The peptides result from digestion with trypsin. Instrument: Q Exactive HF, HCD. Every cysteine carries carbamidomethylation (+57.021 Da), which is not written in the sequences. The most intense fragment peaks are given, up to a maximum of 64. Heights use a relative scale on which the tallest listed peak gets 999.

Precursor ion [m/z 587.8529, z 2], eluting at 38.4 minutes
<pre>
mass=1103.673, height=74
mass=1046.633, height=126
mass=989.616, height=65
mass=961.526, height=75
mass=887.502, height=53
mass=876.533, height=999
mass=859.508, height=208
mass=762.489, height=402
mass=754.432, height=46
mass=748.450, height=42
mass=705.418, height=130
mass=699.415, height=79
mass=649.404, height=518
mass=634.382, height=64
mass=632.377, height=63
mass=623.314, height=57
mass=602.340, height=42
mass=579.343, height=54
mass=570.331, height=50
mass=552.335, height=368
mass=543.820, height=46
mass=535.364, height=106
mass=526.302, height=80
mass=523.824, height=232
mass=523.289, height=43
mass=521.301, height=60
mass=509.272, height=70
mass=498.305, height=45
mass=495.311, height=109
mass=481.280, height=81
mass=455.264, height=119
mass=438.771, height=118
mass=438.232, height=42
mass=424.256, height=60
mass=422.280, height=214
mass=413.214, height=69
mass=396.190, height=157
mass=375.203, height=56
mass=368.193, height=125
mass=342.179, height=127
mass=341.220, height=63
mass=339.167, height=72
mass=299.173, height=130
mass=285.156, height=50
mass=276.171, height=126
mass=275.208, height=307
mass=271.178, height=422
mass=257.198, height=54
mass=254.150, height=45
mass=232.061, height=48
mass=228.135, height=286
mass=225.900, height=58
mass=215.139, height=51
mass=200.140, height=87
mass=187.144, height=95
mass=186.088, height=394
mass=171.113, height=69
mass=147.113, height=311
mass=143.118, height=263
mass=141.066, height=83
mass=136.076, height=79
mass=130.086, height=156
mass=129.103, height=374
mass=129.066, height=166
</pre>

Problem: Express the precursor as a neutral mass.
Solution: The value is 1173.691 Da, the product of (m/z − 1.00728) and 2.

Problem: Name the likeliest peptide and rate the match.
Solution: AGGLNINLFKK, probability 0.99

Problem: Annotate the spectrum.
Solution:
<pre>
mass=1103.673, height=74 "y10"
mass=1046.633, height=126 "y9"
mass=989.616, height=65 "y8"
mass=961.526, height=75 "unknown"
mass=887.502, height=53 "unknown"
mass=876.533, height=999 "y7"
mass=859.508, height=208 "y7-NH3"
mass=762.489, height=402 "y6"
mass=754.432, height=46 "unknown"
mass=748.450, height=42 "unknown"
mass=705.418, height=130 "unknown"
mass=699.415, height=79 "unknown"
mass=649.404, height=518 "y5"
mass=634.382, height=64 "unknown"
mass=632.377, height=63 "y5-NH3"
mass=623.314, height=57 "b7-NH3"
mass=602.340, height=42 "unknown"
mass=579.343, height=54 "p-NH3²⁺"
mass=570.331, height=50 "unknown"
mass=552.335, height=368 "y10²⁺"
mass=543.820, height=46 "y10-NH3²⁺"
mass=535.364, height=106 "y4"
mass=526.302, height=80 "b6"
mass=523.824, height=232 "y9²⁺"
mass=523.289, height=43 "unknown"
mass=521.301, height=60 "unknown"
mass=509.272, height=70 "b6-NH3"
mass=498.305, height=45 "a6"
mass=495.311, height=109 "y8²⁺"
mass=481.280, height=81 "unknown"
mass=455.264, height=119 "int(LNIN)"
mass=438.771, height=118 "y7²⁺"
mass=438.232, height=42 "unknown"
mass=424.256, height=60 "unknown"
mass=422.280, height=214 "y3"
mass=413.214, height=69 "b5"
mass=396.190, height=157 "b5-NH3"
mass=375.203, height=56 "int(NLF)"
mass=368.193, height=125 "unknown"
mass=342.179, height=127 "int(NIN)"
mass=341.220, height=63 "int(LNI)"
mass=339.167, height=72 "unknown"
mass=299.173, height=130 "b4"
mass=285.156, height=50 "int(GLN)"
mass=276.171, height=126 "int(FK)"
mass=275.208, height=307 "y2"
mass=271.178, height=422 "a4"
mass=257.198, height=54 "y2-H2O"
mass=254.150, height=45 "unknown"
mass=232.061, height=48 "unknown"
mass=228.135, height=286 "int(LN)"
mass=225.900, height=58 "unknown"
mass=215.139, height=51 "unknown"
mass=200.140, height=87 "int(LN-CO)"
mass=187.144, height=95 "unknown"
mass=186.088, height=394 "b3"
mass=171.113, height=69 "int(GL)"
mass=147.113, height=311 "y1"
mass=143.118, height=263 "int(GL-CO)"
mass=141.066, height=83 "unknown"
mass=136.076, height=79 "unknown"
mass=130.086, height=156 "y1-NH3"
mass=129.103, height=374 "y1-H2O"
mass=129.066, height=166 "b2"
</pre>

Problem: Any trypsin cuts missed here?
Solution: 1, namely after K10.

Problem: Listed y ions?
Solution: y1, y2, y3, y4, y5, y6, y7, y8, y9 and y10.